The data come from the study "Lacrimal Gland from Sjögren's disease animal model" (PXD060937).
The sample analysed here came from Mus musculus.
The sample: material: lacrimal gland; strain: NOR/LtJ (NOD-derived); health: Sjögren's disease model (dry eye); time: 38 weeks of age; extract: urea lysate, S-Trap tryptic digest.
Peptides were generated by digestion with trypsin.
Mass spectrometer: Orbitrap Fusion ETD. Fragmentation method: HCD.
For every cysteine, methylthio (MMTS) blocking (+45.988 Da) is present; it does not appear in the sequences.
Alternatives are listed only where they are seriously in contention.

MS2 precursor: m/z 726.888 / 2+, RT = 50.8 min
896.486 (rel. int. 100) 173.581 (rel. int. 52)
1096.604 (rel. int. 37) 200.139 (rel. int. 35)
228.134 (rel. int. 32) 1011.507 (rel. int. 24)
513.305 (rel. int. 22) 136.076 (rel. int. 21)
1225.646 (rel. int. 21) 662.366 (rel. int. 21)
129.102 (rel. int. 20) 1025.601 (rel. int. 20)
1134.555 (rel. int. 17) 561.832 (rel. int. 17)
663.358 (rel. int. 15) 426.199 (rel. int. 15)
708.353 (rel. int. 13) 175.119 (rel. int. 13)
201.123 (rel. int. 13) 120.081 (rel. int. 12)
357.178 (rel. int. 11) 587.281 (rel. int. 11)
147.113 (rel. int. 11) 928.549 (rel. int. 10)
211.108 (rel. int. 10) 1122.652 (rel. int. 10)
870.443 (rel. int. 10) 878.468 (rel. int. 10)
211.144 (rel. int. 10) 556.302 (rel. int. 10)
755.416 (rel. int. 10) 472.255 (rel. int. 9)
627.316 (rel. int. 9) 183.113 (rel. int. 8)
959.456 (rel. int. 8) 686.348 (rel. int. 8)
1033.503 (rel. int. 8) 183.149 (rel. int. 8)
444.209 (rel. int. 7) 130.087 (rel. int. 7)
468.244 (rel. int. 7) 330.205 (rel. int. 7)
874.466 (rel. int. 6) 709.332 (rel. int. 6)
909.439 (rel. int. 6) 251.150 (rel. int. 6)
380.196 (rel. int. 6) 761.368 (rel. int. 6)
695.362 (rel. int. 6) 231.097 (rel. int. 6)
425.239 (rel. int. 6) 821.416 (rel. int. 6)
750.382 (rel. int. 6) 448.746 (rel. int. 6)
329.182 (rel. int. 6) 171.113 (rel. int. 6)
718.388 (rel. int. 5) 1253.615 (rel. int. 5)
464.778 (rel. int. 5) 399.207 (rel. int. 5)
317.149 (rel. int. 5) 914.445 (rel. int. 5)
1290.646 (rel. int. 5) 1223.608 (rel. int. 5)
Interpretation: NLESLPLVDTHSK [0.99]
Chemical formula: C63H105N17O22
Intensity explained: 47%
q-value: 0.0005
From protein: Vimentin (Vim, P20152)
Location: 427-439
Measured neutral mass: 1451.761 Da
Peptide ends: one end was not made by the enzyme
Order not shown by the fragments: N1-L2, P6-L7, T10-S12
Assigned peaks: {"896.486": "y8", "1096.604": "y10", "200.139": "a2", "228.134": "b2", "1225.646": "y11", "129.102": "y1-H2O", "426.199": "b4-H2O", "201.123": "int(SL)", "357.178": "b3", "587.281": "y5", "147.113": "y1", "211.108": "b2-NH3", "878.468": "y8-H2O", "211.144": "int(LP)", "472.255": "y4", "183.113": "int(SL-H2O)", "686.348": "y6", "183.149": "int(LP-CO)", "444.209": "b4", "130.087": "y1-NH3", "425.239": "int(PLVD)", "448.746": "y8²⁺", "329.182": "a3"}